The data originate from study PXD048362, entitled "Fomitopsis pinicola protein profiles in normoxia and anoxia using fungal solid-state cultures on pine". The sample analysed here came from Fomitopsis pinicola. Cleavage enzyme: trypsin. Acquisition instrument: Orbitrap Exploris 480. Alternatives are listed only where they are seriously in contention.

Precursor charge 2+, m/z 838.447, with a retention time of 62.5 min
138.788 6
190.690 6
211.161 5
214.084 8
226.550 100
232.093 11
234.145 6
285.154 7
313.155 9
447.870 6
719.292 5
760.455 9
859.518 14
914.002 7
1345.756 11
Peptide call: SGSVSGQDVVGSVIAVSK
Confidence: good
Mods: none
Backbone bonds with an ion: 4 of 17
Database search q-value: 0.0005
Neutral mass: 1674.879 Da
Residues whose order the peaks leave open: S1-S3, V4-V9, G11-V16, S17-K18
Ions assigned: 214.084 b3-H2O; 232.093 b3; 234.145 y2; 313.155 b4-H2O; 760.455 y8; 859.518 y9